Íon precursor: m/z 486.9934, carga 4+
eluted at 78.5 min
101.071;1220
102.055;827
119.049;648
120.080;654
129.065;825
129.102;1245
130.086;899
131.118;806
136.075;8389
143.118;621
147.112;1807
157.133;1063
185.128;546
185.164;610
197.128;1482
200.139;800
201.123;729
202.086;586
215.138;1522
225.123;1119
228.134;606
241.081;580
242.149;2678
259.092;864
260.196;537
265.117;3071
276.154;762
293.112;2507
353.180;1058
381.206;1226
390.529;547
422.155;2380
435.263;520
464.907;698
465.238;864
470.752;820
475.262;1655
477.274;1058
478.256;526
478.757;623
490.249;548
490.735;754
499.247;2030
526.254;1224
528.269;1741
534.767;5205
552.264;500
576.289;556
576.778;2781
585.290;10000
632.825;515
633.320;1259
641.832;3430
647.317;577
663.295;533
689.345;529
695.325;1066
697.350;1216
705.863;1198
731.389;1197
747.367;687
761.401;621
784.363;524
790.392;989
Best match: YEELQITAGRHGDSVRN (0.99)
Molecular formula: C81H129N27O29 | Error: -0.2 ppm | Bond coverage: 9 of 16 | Species: Homo sapiens | Observed mass: 1943.944 Da
Annotation:
| m/z | ion |
|---|---|
| 585.29 | y(11)^2 |
| 136.08 | Y immonium |
| 534.77 | y(10)^2 |
| 641.83 | y(12)^2 |
| 265.12 | a(2) |
| 576.78 | y(11)-NH3^2 |
| 242.15 | LQ internal |
| 293.11 | b(2) |
| 422.16 | b(3) |
| 499.25 | y(9)^2 |
| 475.26 | y(4) |
| 215.14 | IT internal |
| 197.13 | IT-H2O internal |
| 633.32 | y(12)-NH3^2 |
| 526.25 | y(10)-NH3^2 |
| 101.07 | Q immonium |
| 697.35 | y(13)-NH3^2 |
| 705.86 | y(13)^2 |
| 259.09 | EE internal |
| 102.06 | E immonium |
| 129.07 | AG internal |
| 490.74 | y(9)-NH3^2 |
| 241.08 | EE-H2O internal |
| 576.29 | y(11)-H2O^2 |
| 390.53 | y(11)^3 |
| 663.30 | b(5) |
| 784.36 | y(7) |
| 632.83 | y(12)-H2O^2 |

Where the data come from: Source species: Homo sapiens. Sample details: material: colorectal tissue, microdissected cells (FFPE); clinical group: normal mucosa. Fragmentation mode: HCD.